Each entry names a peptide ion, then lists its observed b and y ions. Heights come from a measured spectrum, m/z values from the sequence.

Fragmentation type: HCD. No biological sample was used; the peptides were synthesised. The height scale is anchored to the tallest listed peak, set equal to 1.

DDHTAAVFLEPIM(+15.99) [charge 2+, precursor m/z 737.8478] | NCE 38
166.053,1.00 y1
279.137,0.48 y2
368.120,0.23 b3
376.190,0.91 y3
469.168,0.25 b4
540.205,0.40 b5
611.242,0.80 b6
710.310,0.49 b7
857.379,0.26 b8
970.463,0.08 b9
1099.505,0.06 b10

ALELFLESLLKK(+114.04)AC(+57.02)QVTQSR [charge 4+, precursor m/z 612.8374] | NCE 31
175.119,0.03 y1
185.128,0.56 b2
262.151,0.04 y2
314.171,0.24 b3
390.210,0.29 y3
427.255,0.03 b4
439.711,0.08 y7^2
491.257,0.29 y4
587.981,0.06 y14^3
590.326,0.21 y5
596.299,0.07 y9^2
625.675,0.21 y15^3
660.346,0.29 y10^2
674.698,0.35 y16^3
712.393,0.24 y17^3
716.888,0.38 y11^2
718.384,0.20 y6
755.407,0.23 y18^3
773.430,0.19 y12^2
816.946,0.72 y13^2
878.415,0.21 y7
881.467,1.00 y14^2
930.008,0.04 b15^2
938.009,0.54 y15^2
949.452,0.10 y8
1011.544,0.39 y16^2
1191.590,0.06 y9

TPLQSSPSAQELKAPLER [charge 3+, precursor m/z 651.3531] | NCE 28
175.119,0.06 y1
199.108,0.17 b2
312.192,0.14 b3
357.219,0.02 y6^2
413.761,0.06 y7^2
440.250,0.16 b4
478.282,0.01 y8^2
514.298,0.26 y4
527.282,0.05 b5
542.311,0.03 y9^2
577.830,0.03 y10^2
585.336,0.38 y5
614.314,0.05 b6
621.346,0.02 y11^2
669.872,0.52 y12^2
713.388,0.42 y13^2
719.880,0.03 b14^2
756.904,1.00 y14^2
798.399,0.05 b8
820.934,0.52 y15^2
826.515,0.10 y7
869.436,0.05 b9
877.476,0.39 y16^2
955.557,0.08 y8
997.495,0.02 b10
1083.616,0.04 y9
1126.537,0.05 b11
1239.622,0.03 b12
1241.685,0.01 y11
1338.738,0.01 y12

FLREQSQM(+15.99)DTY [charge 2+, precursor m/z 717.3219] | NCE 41
182.081,0.72 y1
261.160,0.25 b2
283.129,0.26 y2
417.261,0.48 b3
546.303,0.43 b4
674.362,0.60 b5
761.394,0.63 b6
889.453,1.00 b7

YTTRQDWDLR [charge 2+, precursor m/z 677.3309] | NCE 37
175.119,0.24 y1
265.118,0.04 b2
288.203,1.00 y2
403.230,0.01 y3
522.267,0.05 b4
589.309,0.10 y4
650.326,0.01 b5
704.336,0.02 y5
765.353,0.20 b6
832.395,0.04 y6
951.432,0.03 b7
1066.459,0.41 b8

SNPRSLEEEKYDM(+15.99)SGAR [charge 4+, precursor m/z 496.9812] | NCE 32
175.119,0.09 y1
202.082,0.33 b2
246.156,0.03 y2
303.178,0.12 y3
390.210,0.19 y4
408.171,0.03 y7^2
472.219,0.12 y8^2
536.740,0.08 y9^2
537.245,0.16 y5
542.268,0.01 b5
595.281,1.00 y15^3
601.261,0.07 y10^2
633.295,0.04 y16^3
652.272,0.20 y6
655.352,0.03 b6
765.841,0.01 y13^2
784.395,0.01 b7
815.335,0.26 y7
943.430,0.03 y8

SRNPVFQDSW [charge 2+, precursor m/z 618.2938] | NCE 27
205.097,0.72 y1
244.140,0.08 b2
277.656,0.03 b5^2
292.129,0.44 y2
351.190,0.03 b6^2
358.183,0.19 b3
407.156,0.10 y3
415.219,0.04 b7^2
455.236,0.02 b4
472.733,0.09 b8^2
516.249,0.13 b9^2
535.215,0.14 y4
554.305,1.00 b5
682.283,0.16 y5
701.373,0.70 b6
829.432,0.58 b7
878.404,0.07 y7
944.458,0.67 b8
992.447,0.02 y8
1031.490,0.78 b9

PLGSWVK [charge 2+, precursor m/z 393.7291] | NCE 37
147.113,1.00 y1
211.144,0.36 b2
246.181,0.83 y2
268.166,0.32 b3
355.198,0.29 b4
432.261,0.22 y3
519.293,0.11 y4
541.277,0.04 b5
576.314,0.42 y5
689.398,0.29 y6

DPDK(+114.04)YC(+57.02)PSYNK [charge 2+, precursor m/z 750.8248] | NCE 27
147.113,0.08 y1
213.087,0.06 b2
261.156,0.23 y2
328.114,0.06 b3
424.219,0.09 y3
511.251,0.05 y4
570.252,0.23 b4
587.271,0.11 y8^2
608.304,0.53 y5
644.785,0.10 y9^2
693.311,1.00 y10^2
733.315,0.20 b5
768.334,0.37 y6
893.346,0.24 b6
931.398,0.53 y7
1077.431,0.04 b8
1173.536,0.14 y8
1240.494,0.08 b9
1288.563,0.10 y9
1354.537,0.04 b10

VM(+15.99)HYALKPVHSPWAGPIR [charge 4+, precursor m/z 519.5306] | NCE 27
175.119,0.18 y1
193.132,0.08 y3^2
221.642,0.06 y4^2
247.111,0.13 b2
257.161,0.04 y5^2
288.203,0.08 y2
384.170,0.08 b3
385.256,0.23 y3
398.215,0.15 b10^3
398.727,0.94 y7^2
406.224,0.10 y11^3
427.225,0.14 b11^3
430.228,0.04 b7^2
442.277,0.67 y4
459.576,0.08 b12^3
478.755,0.04 b8^2
513.314,1.00 y5
521.603,0.31 b13^3
545.282,0.15 b14^3
547.233,0.08 b4
564.289,0.15 b15^3
596.818,0.21 b10^2
608.833,0.59 y11^2
610.337,0.69 y16^3
618.270,0.19 b5
640.334,0.49 b11^2
659.349,0.41 y17^3
672.880,0.09 y12^2
688.861,0.06 b12^2
699.394,0.27 y6
729.422,0.04 y13^2
731.354,0.27 b6
781.900,0.13 b13^2
796.446,0.33 y7
817.419,0.04 b14^2
845.930,0.04 b15^2
846.473,0.06 y15^2
883.478,0.09 y8
1020.537,0.05 y9

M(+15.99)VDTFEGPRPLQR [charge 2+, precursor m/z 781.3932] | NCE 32
175.119,0.29 y1
247.111,0.06 b2
303.178,0.04 y2
362.138,0.03 b3
412.248,0.45 y7^2
463.186,0.04 b4
513.314,0.20 y4
550.304,0.07 y9^2
600.828,1.00 y10^2
658.341,0.07 y11^2
707.875,0.06 y12^2
823.490,0.05 y7
1387.667,0.03 b12